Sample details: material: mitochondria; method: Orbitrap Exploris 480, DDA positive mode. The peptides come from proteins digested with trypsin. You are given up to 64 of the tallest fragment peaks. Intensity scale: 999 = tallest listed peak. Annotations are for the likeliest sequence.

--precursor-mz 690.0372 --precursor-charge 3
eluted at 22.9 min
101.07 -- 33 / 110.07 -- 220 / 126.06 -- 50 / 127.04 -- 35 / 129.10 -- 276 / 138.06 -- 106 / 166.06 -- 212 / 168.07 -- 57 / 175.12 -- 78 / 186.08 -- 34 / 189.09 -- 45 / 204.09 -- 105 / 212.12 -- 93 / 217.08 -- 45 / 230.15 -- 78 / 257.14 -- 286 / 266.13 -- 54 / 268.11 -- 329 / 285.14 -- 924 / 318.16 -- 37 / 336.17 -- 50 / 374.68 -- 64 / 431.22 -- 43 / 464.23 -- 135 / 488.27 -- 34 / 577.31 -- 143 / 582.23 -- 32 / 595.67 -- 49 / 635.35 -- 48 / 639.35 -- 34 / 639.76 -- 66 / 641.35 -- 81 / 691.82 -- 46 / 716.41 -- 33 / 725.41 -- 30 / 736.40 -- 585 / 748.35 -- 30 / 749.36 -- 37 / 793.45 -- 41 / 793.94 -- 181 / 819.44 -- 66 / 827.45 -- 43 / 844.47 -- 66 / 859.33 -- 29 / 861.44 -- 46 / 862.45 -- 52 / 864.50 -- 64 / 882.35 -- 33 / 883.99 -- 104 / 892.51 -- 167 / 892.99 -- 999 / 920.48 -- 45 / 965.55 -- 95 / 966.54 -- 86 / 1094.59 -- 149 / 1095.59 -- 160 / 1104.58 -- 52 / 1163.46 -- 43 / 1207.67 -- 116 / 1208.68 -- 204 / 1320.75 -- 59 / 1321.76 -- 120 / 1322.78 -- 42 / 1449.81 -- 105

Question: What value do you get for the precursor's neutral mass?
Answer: 2067.090 Da, calculated as (m/z − 1.00728) × 3.

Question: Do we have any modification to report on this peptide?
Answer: No, nothing to report.

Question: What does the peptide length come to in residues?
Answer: Its length is 17 residues.

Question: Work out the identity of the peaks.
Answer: y1 at 175.12; y5 at 639.35; y6 at 736.40; y7 at 864.50; y8 at 965.55; y9 at 1094.59; y10 at 1207.67; y11 at 1320.75; y13++ at 793.45; b2 at 285.14; b6 at 748.35; b6++ at 374.68; b7 at 861.44; b7++ at 431.22; y12-NH3++ at 716.41; y15-NH3++ at 883.99; a2 at 257.14; internal-HPT-H2O at 318.16; internal-HPT at 336.17; internal-PTHQ at 464.23; internal-PTHQI at 577.31; immonium Q at 101.07; immonium H at 110.07; y9 iso1 at 1095.59

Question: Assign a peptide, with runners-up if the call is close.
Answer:
1. FHPTHQIIETKPSTLYR [99%]

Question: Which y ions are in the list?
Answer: y1, y5, y6, y7, y8, y9, y10, y11 and y13.

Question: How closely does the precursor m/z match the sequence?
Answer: The deviation from the calculated m/z of 690.0373 is -0.2 ppm.